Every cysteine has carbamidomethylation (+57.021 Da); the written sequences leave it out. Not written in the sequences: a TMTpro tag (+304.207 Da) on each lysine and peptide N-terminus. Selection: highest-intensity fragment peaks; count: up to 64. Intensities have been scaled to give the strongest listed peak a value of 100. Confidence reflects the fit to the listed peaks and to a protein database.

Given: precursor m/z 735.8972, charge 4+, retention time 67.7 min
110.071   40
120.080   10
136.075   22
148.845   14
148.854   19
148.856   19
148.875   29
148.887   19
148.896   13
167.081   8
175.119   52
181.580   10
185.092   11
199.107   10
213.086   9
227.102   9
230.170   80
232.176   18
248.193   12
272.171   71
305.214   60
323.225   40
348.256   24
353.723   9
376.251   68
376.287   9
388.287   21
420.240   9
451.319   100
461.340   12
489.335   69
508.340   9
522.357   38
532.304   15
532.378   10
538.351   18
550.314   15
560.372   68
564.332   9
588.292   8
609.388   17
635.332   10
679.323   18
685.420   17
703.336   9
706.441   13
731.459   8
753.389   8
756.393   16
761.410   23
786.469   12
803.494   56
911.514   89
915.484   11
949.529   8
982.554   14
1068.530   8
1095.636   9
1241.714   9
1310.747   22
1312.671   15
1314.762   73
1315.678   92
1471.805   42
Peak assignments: y1 (451.319) | y2 (522.357) | y3 (609.388) | y4 (706.441) | y4++ (353.723) | y5 (803.494) | b3 (550.314) | b6 (761.410) | b8 (915.484) | b13 (1312.671) | y5-NH3 (786.469) | y10-NH3 (1241.714) | b3-H2O (532.304) | tag ion (305.214)
Ranked matches:
* TGSPGGPGVGGSPGGGAAGASPSLPPSAK (prob. 0.90)
PTMs: only the fixed ones
Monoisotopic mass: 2939.5598 Da
Share of listed intensity explained: 23%
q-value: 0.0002
Protein: Cytoplasmic dynein 1 light intermediate chain 1 (Dync1li1, Q8R1Q8)
Location: 456-484
Protein's organism: Mus musculus
Residues whose order the peaks leave open: T1-S3, P4-G6, P7-G8, V9-P13, G14-L24

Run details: Sampled organism(s): Mus musculus. Conditions of this sample: material: chondrocytes; extract: total protein (unenriched); fraction: 05. Digestion: trypsin. Instrument for these spectra: Orbitrap Fusion Lumos.